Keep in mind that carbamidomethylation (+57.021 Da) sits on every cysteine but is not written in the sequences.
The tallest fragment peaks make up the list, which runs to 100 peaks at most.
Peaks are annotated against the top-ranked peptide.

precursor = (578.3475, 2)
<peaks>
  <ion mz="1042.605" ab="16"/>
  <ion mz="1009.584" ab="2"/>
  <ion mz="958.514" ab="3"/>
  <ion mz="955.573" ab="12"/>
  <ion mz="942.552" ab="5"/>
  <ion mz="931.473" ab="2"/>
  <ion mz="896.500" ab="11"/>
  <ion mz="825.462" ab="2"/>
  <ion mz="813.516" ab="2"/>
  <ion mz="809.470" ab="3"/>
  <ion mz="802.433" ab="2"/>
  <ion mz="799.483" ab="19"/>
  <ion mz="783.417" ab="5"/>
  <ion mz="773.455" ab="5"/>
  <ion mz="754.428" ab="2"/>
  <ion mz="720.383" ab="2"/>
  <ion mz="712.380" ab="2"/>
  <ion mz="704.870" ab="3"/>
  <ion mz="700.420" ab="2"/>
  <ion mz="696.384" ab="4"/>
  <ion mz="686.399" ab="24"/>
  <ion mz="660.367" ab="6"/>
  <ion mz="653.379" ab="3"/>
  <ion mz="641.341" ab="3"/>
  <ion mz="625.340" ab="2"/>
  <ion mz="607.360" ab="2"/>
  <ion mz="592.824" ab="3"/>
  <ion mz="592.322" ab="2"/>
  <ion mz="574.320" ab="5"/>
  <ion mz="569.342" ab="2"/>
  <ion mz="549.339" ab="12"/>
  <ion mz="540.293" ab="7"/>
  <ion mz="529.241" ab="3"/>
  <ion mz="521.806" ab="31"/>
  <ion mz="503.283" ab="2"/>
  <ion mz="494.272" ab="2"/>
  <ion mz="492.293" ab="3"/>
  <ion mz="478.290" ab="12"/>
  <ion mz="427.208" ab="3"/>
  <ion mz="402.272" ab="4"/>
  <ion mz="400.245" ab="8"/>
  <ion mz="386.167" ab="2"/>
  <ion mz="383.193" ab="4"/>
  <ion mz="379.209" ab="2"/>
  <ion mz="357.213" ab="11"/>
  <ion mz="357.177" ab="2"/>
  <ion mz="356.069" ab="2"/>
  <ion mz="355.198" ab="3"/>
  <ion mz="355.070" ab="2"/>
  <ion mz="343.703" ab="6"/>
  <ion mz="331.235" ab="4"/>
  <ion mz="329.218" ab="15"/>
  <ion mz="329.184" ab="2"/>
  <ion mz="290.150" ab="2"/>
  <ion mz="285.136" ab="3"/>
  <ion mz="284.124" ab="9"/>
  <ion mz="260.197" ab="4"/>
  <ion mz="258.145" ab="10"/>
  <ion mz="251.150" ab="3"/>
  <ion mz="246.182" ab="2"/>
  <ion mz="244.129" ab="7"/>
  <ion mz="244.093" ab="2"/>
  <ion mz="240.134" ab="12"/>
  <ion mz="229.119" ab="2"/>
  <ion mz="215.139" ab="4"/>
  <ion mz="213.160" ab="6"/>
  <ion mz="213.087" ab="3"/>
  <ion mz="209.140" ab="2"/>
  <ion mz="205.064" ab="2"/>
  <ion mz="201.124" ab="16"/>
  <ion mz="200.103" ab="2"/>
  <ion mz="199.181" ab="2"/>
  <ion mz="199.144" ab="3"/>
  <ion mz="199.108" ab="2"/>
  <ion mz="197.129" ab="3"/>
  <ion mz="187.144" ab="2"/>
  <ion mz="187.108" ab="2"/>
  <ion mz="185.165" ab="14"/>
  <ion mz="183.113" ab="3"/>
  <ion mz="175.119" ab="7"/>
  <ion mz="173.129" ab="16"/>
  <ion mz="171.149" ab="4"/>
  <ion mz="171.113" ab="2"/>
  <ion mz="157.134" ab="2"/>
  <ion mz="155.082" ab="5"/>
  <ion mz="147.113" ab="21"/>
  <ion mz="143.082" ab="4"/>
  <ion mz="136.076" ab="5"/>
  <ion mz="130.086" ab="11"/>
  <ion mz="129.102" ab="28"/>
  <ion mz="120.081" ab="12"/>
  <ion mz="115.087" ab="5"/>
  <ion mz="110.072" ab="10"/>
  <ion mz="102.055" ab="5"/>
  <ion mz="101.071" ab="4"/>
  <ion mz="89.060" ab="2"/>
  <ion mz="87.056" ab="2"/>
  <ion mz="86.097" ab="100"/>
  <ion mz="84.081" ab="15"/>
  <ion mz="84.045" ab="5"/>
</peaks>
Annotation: 84.08 immonium K-NH3; 86.10 immonium L/I; 110.07 immonium H; 115.09 internal AA-CO; 120.08 immonium F; 129.10 y1-H2O; 130.09 y1-NH3; 143.08 internal AA; 147.11 y1; 173.13 a2; 183.11 b2-H2O; 185.17 internal VI-CO; 201.12 b2; 213.16 internal VI; 240.13 b3-H2O; 244.13 internal SGV; 251.15 internal IH; 258.15 b3; 260.20 y2; 285.14 internal HF; 290.15 internal FAA; 329.22 a4; 331.24 y3; 343.70 y6 2+; 357.21 b4; 400.25 y7 2+; 402.27 y4; 427.21 internal HFAA; 478.29 y9 2+; 521.81 y10 2+; 549.34 y5; 569.34 prec-H2O 2+; 607.36 b6; 686.40 y6; 754.43 b7; 799.48 y7; 825.46 b8; 896.50 b9; 955.57 y9; 1009.58 b10; 1042.61 y10
ID: ISGVIHFAALK, very high, 99%
Mods: none
Molecular formula: C55H90N14O13
Monoisotopic mass: 1154.6812 Da
Bond coverage: 10 of 10
Protein's organism: Cupriavidus necator

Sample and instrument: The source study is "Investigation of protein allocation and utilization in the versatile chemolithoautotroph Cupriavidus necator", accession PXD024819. The sample is from Cupriavidus necator H16. Sample conditions: strain: H16 (DSM 428); genome: GCA_000009285.2; material: whole cells; setting: chemostat steady state; medium: minimal medium, ammonium limitation (fructose carbon source); dilution rate: 0.25 per hour. Digestion enzyme: trypsin. Mass spectrometer Q Exactive HF, fragmentation HCD.